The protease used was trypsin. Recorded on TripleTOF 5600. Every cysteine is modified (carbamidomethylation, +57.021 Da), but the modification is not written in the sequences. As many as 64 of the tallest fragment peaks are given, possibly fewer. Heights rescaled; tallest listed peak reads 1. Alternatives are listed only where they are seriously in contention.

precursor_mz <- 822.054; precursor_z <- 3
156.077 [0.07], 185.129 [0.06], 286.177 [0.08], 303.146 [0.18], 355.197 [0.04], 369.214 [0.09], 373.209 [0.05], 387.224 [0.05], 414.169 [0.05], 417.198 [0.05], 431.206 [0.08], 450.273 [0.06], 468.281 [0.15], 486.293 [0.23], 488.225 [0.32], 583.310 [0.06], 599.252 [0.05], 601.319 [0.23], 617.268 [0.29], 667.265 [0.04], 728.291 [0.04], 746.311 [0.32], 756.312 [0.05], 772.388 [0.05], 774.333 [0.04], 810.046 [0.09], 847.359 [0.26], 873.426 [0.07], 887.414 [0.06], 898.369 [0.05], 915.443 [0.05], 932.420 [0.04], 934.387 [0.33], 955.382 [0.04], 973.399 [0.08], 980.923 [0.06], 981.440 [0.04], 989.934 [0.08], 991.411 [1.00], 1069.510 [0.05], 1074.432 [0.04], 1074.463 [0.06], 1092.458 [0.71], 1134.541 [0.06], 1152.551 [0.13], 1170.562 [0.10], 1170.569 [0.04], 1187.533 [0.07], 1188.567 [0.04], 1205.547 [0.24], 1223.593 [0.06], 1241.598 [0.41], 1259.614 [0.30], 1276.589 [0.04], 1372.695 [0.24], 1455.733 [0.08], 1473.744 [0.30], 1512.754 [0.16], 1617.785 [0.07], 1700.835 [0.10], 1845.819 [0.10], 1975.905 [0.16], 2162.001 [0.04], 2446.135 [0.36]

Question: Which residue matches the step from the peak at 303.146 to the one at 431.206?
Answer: The spacing comes out at 128.060. That corresponds to glutamine (Q), residue mass 128.059.

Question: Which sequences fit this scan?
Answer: IATTVDPNSSTTALTGSTEEGQFH (0.99)

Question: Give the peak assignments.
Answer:
156.077 → y1+
303.146 → y2+
431.206 → y3+
488.225 → y4+
617.268 → y5+
746.311 → y6+
847.359 → y7+
934.387 → y8+
991.411 → y9+
1092.458 → y10+
1205.547 → y11+
1276.589 → y12+
932.420 → y18++
989.934 → y19++
185.129 → b2+
286.177 → b3+
387.224 → b4+
486.293 → b5+
601.319 → b6+
1188.567 → b12+
1259.614 → b13+
1372.695 → b14+
1473.744 → b15+
1617.785 → b17+
2162.001 → b22+
599.252 → y5-H2O+
973.399 → y9-H2O+
1187.533 → y11-H2O+
1845.819 → y18-H2O+
980.923 → y19-H2O++
369.214 → b4-H2O+
468.281 → b5-H2O+
583.310 → b6-H2O+
1069.510 → b11-H2O+
1170.562 → b12-H2O+
1241.598 → b13-H2O+
1455.733 → b15-H2O+
1512.754 → b16-H2O+
1700.835 → b18-H2O+
373.209 → internal-ATTV
417.198 → internal-TTVD

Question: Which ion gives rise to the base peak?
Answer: The peak at m/z 991.411 is assigned to y9+, which represents the last 9 residues (GSTEEGQFH), charge 1+.

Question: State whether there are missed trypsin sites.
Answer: Count: 0.